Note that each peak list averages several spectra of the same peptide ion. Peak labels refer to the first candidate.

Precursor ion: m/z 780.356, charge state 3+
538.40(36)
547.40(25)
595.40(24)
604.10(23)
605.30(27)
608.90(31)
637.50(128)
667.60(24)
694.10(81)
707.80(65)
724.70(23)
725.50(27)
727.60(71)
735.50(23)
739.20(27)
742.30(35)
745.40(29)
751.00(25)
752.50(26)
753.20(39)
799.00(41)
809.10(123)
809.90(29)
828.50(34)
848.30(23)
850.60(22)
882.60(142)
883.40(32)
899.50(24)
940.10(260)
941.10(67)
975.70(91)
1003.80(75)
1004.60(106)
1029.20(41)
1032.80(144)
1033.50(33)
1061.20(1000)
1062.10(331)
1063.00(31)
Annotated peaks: 608.90 [y12^2+], 637.50 [y13^2+], 694.10 [y14^2+], 809.10 [y16^2+], 828.50 [y8], 882.60 [y17^2+], 899.50 [y9], 940.10 [y18^2+], 975.70 [y19^2+], 1032.80 [y21^2+], 1061.20 [y22^2+]
Rank 1: AFGGGADFVMLGGM[+15.9949]LAGHEESGGR (confidence 0.95)
Modifications: oxidation on M14
Bonds covered: 11 of 23
From protein: GMP reductase (guaC, P60560)
Residues the ladder does not order: A1-F2, V9-M10, G13-L15, G17-R24

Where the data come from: Material from Escherichia coli was analysed. MS2 fragmentation method: CID. MS2 resolution: low (0.5 m/z tolerance).